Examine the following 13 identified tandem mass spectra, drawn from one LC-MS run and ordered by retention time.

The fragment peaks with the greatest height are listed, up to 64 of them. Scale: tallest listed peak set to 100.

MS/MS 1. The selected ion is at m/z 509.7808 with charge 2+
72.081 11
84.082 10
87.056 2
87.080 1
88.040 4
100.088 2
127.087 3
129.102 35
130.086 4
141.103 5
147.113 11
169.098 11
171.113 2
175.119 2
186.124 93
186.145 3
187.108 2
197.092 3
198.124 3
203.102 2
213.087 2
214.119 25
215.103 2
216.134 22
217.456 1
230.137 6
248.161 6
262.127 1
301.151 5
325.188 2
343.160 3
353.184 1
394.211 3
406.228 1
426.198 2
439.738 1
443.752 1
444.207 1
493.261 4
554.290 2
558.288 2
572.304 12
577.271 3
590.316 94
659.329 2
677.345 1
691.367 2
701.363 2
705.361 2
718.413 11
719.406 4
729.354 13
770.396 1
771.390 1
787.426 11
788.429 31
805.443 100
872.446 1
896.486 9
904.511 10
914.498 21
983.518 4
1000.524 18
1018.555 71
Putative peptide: NVSKPSGTTK (0.99)
Peak annotations:
ion	m/z
y1	147.11
y2	248.16
y4	406.23
y5	493.26
y6	590.32
y7	718.41
y8	805.44
y9	904.51
b2	214.12
b3	301.15
b9	872.45
y1-H2O	129.10
y1-NH3	130.09
y6-H2O	572.30
y8-H2O	787.43
y9-H2O(2+)	443.75
b2-NH3	197.09
a1	87.06
a2	186.12
precursor	1018.56
internal VS-H2O	169.10
internal VS	187.11
internal SK-H2O	198.12
internal TT	203.10
internal SK	216.13
internal PSGT	343.16
internal PSGTT	444.21
imm V	72.08
imm K-NH3	84.08

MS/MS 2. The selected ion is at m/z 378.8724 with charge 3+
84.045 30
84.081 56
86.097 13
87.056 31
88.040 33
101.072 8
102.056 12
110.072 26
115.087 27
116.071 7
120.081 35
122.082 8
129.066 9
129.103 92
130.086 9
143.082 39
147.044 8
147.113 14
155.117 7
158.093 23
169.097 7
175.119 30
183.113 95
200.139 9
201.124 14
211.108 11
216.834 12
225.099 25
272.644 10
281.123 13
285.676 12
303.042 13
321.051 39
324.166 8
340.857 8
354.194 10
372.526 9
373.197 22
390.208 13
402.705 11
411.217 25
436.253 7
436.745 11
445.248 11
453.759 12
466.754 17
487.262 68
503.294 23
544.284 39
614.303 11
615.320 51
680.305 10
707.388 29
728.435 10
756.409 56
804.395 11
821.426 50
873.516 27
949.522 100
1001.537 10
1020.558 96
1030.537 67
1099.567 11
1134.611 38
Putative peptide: NAKNGFERAK (0.99)
Peak annotations:
ion	m/z
y1	147.11
y4	503.29
y6	707.39
y6(2+)	354.19
y7	821.43
y7(2+)	411.22
y8	949.52
y9	1020.56
y9(3+)	340.86
y1-H2O	129.10
y1-NH3	130.09
y2-H2O	200.14
y2-NH3	201.12
y7-NH3	804.40
y7-NH3(2+)	402.71
y8-NH3(2+)	466.75
b6-H2O	614.30
a1	87.06
a2	158.09
precursor-NH3(3+)	373.20
imm E-H2O	84.05
imm K-NH3	84.08
imm E	102.06
imm F	120.08

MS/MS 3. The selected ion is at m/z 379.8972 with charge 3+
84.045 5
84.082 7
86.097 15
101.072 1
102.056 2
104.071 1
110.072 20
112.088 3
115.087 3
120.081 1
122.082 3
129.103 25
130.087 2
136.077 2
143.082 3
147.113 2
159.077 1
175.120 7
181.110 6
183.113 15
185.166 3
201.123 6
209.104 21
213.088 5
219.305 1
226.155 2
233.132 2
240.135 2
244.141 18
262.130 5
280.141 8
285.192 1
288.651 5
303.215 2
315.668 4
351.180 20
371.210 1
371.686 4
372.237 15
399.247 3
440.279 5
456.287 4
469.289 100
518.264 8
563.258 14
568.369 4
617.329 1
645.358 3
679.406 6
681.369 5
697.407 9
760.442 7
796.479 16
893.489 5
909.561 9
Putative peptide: EVIVEKHKR (0.99)
Peak annotations:
ion	m/z
y1	175.12
y2	303.22
y3	440.28
y4	568.37
y5	697.41
y6	796.48
y7	909.56
y5-H2O	679.41
a1	102.06
a2	201.12
imm E-H2O	84.05
imm K-NH3	84.08
imm L/I	86.10
imm H	110.07
imm R-NH3	112.09

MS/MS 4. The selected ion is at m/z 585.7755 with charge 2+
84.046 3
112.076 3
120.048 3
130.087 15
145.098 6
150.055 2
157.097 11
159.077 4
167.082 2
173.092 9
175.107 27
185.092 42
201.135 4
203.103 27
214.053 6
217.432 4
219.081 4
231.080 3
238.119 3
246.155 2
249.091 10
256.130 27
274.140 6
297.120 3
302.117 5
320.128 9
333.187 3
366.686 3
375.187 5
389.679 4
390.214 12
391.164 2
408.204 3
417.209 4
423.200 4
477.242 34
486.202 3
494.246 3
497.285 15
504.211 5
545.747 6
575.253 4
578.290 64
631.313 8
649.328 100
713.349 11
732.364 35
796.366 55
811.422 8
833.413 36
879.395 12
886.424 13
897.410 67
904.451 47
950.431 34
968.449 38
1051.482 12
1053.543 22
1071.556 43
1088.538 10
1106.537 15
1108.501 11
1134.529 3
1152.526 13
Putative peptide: TTATM(+15.99)ATSGSAR (0.99)
Peak annotations:
ion	m/z
y2	246.16
y3	333.19
y4	390.21
y5	477.24
y6	578.29
y7	649.33
y8	796.37
y9	897.41
y10	968.45
b2	203.10
b3	274.14
b4	375.19
y7-H2O	631.31
y8-CH4SO	732.36
y8-H2O(2+)	389.68
y9-CH4SO	833.41
y9-H2O	879.40
y10-CH4SO	904.45
y10-H2O	950.43
y11-H2O	1051.48
b2-H2O	185.09
b3-H2O	256.13
b5-H2O	504.21
b6-H2O	575.25
a2	175.11
internal TA-CO	145.10
internal SA	159.08
internal TA	173.09
internal M(+15.99)A	219.08
internal TM(+15.99)-H2O	231.08
internal TM(+15.99)	249.09
internal ATM(+15.99)-H2O	302.12
internal ATM(+15.99)	320.13
internal ATM(+15.99)A	391.16

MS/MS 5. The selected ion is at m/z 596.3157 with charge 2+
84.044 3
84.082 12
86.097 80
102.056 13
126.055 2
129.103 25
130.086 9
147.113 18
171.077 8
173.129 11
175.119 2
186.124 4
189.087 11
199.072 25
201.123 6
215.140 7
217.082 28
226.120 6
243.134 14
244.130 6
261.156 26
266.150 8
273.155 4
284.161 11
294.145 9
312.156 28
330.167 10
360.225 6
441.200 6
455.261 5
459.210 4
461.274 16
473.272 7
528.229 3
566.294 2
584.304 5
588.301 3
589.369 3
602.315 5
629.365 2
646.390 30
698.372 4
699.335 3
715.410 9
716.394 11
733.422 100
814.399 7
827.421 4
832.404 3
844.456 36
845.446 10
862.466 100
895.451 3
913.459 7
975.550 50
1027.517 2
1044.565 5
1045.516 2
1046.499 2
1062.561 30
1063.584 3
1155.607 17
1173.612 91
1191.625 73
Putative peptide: ESIESGKTVNK (0.99)
Peak annotations:
ion	m/z
y1	147.11
y2	261.16
y3	360.23
y4	461.27
y5	589.37
y6	646.39
y7	733.42
y8	862.47
y9	975.55
b2	217.08
b3	330.17
b4	459.21
b8	832.40
b10	1045.52
y1-H2O	129.10
y1-NH3	130.09
y2-NH3	244.13
y6-NH3	629.37
y7-H2O	715.41
y7-NH3	716.39
y8-H2O	844.46
y8-NH3	845.45
y10-H2O	1044.57
b2-H2O	199.07
b3-H2O	312.16
b4-H2O	441.20
b5-H2O	528.23
b8-H2O	814.40
b9-H2O	913.46
b10-H2O	1027.52
a1	102.06
a2	189.09
precursor	1191.63
internal SI-CO	173.13
internal GK	186.12
internal SI	201.12
internal IE-CO	215.14
internal IE	243.13
internal SGK	273.16
imm E-H2O	84.04
imm K-NH3	84.08
imm L/I	86.10

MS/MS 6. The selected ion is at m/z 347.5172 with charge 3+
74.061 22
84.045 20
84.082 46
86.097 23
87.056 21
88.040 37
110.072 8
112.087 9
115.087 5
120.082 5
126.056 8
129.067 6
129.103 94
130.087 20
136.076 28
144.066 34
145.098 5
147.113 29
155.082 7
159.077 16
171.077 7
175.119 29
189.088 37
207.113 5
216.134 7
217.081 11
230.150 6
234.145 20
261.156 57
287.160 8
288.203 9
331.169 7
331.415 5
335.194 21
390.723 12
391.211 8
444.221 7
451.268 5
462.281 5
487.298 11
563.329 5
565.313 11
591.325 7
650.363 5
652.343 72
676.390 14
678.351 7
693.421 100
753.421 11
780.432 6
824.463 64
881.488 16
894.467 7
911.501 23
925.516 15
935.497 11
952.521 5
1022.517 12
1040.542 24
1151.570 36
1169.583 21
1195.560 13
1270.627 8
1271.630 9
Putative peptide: DTARYVTSK (0.99)
Peak annotations:
ion	m/z
y1	147.11
y1(2+)	74.06
y2	234.15
y3	335.19
y6	753.42
y7	824.46
y8	925.52
b2	217.08
b4	444.22
y1-H2O	129.10
y1-NH3	130.09
y2-H2O	216.13
a1	88.04
a2	189.09
precursor	1040.54
internal ARY	391.21
imm K-NH3	84.08
imm R-NH3	112.09
imm Y	136.08

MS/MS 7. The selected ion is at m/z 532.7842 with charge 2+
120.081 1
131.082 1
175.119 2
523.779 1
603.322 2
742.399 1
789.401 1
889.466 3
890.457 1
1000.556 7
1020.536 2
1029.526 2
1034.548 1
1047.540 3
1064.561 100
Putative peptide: SAFRNVNTR (0.90)
Peak annotations:
ion	m/z
y1	175.12
y5	603.32
b7	789.40
b8	890.46
y6-NH3	742.40
y7-NH3	889.47
a2	131.08
precursor-H2O(2+)	523.78
precursor	1064.56
imm F	120.08

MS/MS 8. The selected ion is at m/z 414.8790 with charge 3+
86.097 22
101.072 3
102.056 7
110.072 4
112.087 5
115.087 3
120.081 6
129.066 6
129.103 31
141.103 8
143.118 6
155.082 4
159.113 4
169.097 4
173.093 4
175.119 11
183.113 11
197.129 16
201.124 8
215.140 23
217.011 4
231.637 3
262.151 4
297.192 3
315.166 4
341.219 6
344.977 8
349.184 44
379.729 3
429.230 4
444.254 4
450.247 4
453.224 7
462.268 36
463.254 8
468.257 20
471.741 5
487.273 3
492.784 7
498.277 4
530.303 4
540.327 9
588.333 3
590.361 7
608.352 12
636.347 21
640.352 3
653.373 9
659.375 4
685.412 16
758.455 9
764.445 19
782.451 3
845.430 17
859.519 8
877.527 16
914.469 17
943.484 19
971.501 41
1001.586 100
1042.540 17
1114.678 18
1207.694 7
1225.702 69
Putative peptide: EAAGGGDGLPRSR (0.98)
Peak annotations:
ion	m/z
y1	175.12
y2	262.15
y6	685.41
y8(2+)	429.23
y9	914.47
y10	971.50
y11	1042.54
y4-NH3	498.28
a1	102.06
a2	173.09
imm L/I	86.10
imm R-NH3	112.09

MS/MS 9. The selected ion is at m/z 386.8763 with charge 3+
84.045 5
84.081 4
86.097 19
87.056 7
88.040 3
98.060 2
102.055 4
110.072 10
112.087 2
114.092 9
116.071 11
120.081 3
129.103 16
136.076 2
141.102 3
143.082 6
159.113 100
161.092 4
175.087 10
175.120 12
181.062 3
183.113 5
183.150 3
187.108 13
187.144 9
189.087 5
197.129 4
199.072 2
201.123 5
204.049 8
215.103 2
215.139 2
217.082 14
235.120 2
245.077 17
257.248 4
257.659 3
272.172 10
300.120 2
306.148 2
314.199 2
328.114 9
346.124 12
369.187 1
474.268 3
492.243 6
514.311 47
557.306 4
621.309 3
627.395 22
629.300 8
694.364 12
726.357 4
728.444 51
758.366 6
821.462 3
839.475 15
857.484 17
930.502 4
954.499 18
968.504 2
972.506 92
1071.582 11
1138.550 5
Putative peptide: SVDETIKNPR (0.99)
Peak annotations:
ion	m/z
y1	175.12
y2	272.17
y4	514.31
y4(2+)	257.66
y5	627.40
y5(2+)	314.20
y6	728.44
y7	857.48
y8	972.51
y9	1071.58
b2	187.11
y3-NH3	369.19
y7-H2O	839.48
y8-H2O	954.50
a2	159.11
internal TI-CO	187.14
internal TI-H2O	197.13
internal VD	215.10
internal TI	215.14
internal DE-CO	217.08
internal DE	245.08
internal DET-H2O	328.11
internal DET	346.12
imm E-H2O	84.05
imm K-NH3	84.08
imm L/I	86.10
imm N	87.06
imm D	88.04
imm E	102.06
imm R-NH3	112.09

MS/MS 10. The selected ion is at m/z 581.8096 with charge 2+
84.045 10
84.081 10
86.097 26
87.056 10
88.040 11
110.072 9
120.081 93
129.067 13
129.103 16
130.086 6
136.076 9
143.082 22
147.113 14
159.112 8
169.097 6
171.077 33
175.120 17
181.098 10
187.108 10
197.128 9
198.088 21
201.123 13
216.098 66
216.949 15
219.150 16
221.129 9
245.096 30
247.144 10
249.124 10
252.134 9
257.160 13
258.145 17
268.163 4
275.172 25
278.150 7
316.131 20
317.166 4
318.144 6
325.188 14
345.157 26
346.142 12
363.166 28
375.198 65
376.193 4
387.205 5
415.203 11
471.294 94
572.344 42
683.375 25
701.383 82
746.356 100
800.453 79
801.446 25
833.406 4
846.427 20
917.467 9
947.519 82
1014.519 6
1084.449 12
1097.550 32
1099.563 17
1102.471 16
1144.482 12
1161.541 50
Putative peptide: NTFVETPVQK (0.99)
Peak annotations:
ion	m/z
y1	147.11
y2	275.17
y4	471.29
y5	572.34
y6	701.38
y7	800.45
y8	947.52
b2	216.10
b3	363.17
y1-H2O	129.10
y1-NH3	130.09
y2-H2O	257.16
y2-NH3	258.15
y6-H2O	683.38
b2-H2O	198.09
b3-H2O	345.16
b3-NH3	346.14
a1	87.06
internal PV	197.13
internal FV-CO	219.15
internal TF-CO	221.13
internal FV	247.14
internal TF	249.12
internal PVQ	325.19
imm E-H2O	84.05
imm K-NH3	84.08
imm F	120.08

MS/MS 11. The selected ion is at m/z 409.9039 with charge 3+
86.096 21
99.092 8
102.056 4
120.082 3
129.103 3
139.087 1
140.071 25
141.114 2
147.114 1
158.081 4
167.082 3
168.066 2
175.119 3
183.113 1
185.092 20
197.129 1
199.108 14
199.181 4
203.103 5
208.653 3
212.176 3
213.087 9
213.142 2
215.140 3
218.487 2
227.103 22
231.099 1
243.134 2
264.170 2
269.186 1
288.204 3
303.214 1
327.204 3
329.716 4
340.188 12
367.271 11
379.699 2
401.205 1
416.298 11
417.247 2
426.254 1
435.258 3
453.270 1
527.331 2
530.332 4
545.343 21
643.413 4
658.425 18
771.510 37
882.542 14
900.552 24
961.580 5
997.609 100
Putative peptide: ETPELIELRK (0.99)
Peak annotations:
ion	m/z
y1	147.11
y2	303.21
y3	416.30
y3(2+)	208.65
y4	545.34
y5	658.43
y5(2+)	329.72
y6	771.51
y7	900.55
y8	997.61
b2	231.10
y1-H2O	129.10
y4-H2O	527.33
y4-H2O(2+)	264.17
y7-H2O	882.54
b2-H2O	213.09
a1	102.06
a2	203.10
internal TP	199.11
internal EL-CO	215.14
internal PE	227.10
internal EL	243.13
internal PEL	340.19
internal PELI	453.27
imm L/I	86.10

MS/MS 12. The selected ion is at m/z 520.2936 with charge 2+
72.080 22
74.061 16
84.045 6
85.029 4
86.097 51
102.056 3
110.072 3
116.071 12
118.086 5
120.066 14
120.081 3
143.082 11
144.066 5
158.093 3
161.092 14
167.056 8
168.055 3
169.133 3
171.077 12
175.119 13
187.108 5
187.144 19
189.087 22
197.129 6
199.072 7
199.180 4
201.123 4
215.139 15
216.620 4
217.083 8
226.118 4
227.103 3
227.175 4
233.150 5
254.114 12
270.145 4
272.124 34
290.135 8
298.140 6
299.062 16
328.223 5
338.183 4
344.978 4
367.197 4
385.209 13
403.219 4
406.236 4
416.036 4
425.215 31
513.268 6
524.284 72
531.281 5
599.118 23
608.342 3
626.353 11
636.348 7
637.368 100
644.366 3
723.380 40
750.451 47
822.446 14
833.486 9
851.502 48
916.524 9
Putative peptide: STTLLVSYR (0.99)
Peak annotations:
ion	m/z
y1	175.12
y2	338.18
y3	425.22
y4	524.28
y5	637.37
y6	750.45
y7	851.50
b2	189.09
b3	290.14
b4	403.22
y1-NH3	158.09
y7-H2O	833.49
b2-H2O	171.08
b3-H2O	272.12
b4-H2O	385.21
a2	161.09
internal VS	187.11
internal TL-CO	187.14
internal TL-H2O	197.13
internal LL-CO	199.18
internal TL	215.14
internal LL	227.18
internal TLL	328.22
imm V	72.08
imm T	74.06
imm L/I	86.10

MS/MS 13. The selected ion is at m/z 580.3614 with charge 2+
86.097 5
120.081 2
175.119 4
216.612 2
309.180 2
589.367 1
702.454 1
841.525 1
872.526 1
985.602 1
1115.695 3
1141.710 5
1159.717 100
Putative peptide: STIRLLTSLR (0.90)
Peak annotations:
ion	m/z
y1	175.12
y5	589.37
y6	702.45
b8	872.53
b9	985.60
y7-NH3	841.53
precursor	1159.72
imm L/I	86.10

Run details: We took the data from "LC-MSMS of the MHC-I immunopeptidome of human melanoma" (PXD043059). Source organism: Homo sapiens. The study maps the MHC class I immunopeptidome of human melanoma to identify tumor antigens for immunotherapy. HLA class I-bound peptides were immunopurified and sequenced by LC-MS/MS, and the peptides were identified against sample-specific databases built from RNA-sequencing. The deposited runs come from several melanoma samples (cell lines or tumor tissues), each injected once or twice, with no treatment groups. Recorded for this sample: extract: MHC class I immunoprecipitated peptides. Note that the peptides were measured with no protease digestion. Instrument of acquisition: orbitrap.